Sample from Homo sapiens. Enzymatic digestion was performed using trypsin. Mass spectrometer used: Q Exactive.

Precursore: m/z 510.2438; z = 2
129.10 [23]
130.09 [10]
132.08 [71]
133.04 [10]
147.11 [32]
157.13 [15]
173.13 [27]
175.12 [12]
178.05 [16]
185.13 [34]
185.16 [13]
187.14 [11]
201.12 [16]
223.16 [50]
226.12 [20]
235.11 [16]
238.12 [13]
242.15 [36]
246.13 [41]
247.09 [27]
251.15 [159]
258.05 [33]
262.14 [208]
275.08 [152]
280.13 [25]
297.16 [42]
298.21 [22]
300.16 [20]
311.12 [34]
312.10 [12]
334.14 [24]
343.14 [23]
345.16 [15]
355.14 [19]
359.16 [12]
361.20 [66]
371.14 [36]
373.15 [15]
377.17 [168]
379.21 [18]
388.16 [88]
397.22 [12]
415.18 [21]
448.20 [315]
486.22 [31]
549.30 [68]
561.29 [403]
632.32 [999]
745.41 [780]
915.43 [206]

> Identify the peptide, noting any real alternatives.
NC(cam)LALADDK
Certainty: 99%

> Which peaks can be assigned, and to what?
129.10: y1-H2O+
130.09: y1-NH3+
133.04: Imm-C(cam)
147.11: y1+
157.13: int LA-CO
185.13: int LA
247.09: a2+
258.05: b2-NH3+
262.14: y2+
275.08: b2+
298.21: int LAL
300.16: int LAD
345.16: int C(cam)LA
359.16: y3-H2O+
371.14: b3-NH3+
377.17: y3+
388.16: b3+
415.18: int LADD
448.20: y4+
561.29: y5+
632.32: y6+
745.41: y7+

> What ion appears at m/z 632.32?
At m/z 632.32: y6+, corresponding to the last 6 residues (ALADDK), charge 1+.

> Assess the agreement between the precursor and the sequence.
Error in ppm: -2.3 (calculated m/z 510.2449).

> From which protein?
Core histone macro-H2A.1 (MACROH2A1, O75367), residues 293 to 301.

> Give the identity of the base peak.
Identity of m/z 632.32: y6+ - the last 6 residues (ALADDK), charge 1+.